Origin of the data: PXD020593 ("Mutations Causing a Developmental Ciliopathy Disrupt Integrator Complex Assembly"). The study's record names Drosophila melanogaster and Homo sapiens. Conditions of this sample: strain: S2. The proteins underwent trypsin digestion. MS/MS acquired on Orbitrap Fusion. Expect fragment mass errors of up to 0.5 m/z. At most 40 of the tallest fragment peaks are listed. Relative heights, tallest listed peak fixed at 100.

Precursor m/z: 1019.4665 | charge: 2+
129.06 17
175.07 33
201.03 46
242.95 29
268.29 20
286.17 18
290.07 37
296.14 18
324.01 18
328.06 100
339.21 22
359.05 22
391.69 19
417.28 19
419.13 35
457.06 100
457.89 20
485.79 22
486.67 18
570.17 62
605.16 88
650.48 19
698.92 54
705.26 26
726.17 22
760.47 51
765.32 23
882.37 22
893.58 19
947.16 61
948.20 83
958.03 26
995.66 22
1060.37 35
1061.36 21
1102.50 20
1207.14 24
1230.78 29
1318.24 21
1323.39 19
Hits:
- C(+57.02)LAELEDFINEVWEDR, confident, 99%
Monoisotopic mass: 2036.9150 Da
Mass error: +1.7 ppm
Matched intensity: 24%
Cleavages seen: 7 of 15
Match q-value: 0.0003
Observed mass: 2036.918 Da
Assignments: 175.07 -> y1 | 290.07 -> y2 | 419.13 -> y3 | 605.16 -> y4 | 726.17 -> y11^2 | 947.16 -> y7 | 1060.37 -> y8 | 1061.36 -> y8 13C